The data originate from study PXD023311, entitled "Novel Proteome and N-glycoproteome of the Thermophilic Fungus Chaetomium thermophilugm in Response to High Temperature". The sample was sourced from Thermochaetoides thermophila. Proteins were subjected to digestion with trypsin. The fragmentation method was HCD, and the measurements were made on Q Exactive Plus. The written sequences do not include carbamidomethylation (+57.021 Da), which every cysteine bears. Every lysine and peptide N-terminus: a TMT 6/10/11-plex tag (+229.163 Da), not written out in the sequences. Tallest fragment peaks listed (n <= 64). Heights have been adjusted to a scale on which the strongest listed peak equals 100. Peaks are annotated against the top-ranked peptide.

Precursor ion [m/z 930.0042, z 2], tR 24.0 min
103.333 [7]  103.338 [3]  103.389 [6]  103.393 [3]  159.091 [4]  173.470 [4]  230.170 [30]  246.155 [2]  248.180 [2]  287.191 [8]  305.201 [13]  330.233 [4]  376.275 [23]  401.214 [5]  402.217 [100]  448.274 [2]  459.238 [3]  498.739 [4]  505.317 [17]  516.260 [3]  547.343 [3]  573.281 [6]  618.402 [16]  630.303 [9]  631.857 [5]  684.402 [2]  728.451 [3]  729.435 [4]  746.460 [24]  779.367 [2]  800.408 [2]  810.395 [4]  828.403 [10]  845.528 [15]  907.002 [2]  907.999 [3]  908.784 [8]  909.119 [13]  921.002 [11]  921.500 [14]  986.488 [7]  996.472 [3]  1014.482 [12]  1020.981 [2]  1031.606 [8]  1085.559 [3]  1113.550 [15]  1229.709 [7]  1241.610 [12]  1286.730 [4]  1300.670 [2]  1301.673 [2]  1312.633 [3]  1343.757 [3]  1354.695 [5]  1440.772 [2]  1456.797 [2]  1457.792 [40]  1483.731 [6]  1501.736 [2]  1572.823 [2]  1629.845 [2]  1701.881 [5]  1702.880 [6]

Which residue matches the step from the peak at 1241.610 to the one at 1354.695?
Observed 113.085, residue mass 113.084, matched to leucine or isoleucine (L/I).

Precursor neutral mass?
1857.994 Da = 2 × (m/z − 1.00728).

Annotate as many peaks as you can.
W immonium: 159.091
cleaved tag: 230.170
b1: 287.191
y1: 376.275
b2: 402.217
b3: 459.238
y2: 505.317
b4: 516.260
b5: 573.281
y3: 618.402
b6: 630.303
y4-H2O: 728.451
y4-NH3: 729.435
y4: 746.460
a8: 800.408
b8-H2O: 810.395
b8: 828.403
y5: 845.528
precursor-H2O²⁺: 921.002
precursor-NH3²⁺: 921.500
a9: 986.488
b9-H2O: 996.472
b9: 1014.482
y6: 1031.606
a10: 1085.559
b10: 1113.550
y8: 1229.709
b11: 1241.610
y9: 1286.730
y10: 1343.757
b12: 1354.695
y12-NH3: 1440.772
y12: 1457.792
b13: 1483.731
y13: 1572.823

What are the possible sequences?
GDGGGGPTWVQIEK
Match confidence: high, 99%

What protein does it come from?
Alpha-mannosidase (CTHT_0067100, G0SGP6, Chaetomium thermophilum), residues 494 to 507.

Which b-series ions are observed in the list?
b1, b2, b3, b4, b5, b6, b8, b9, b10, b11, b12 and b13.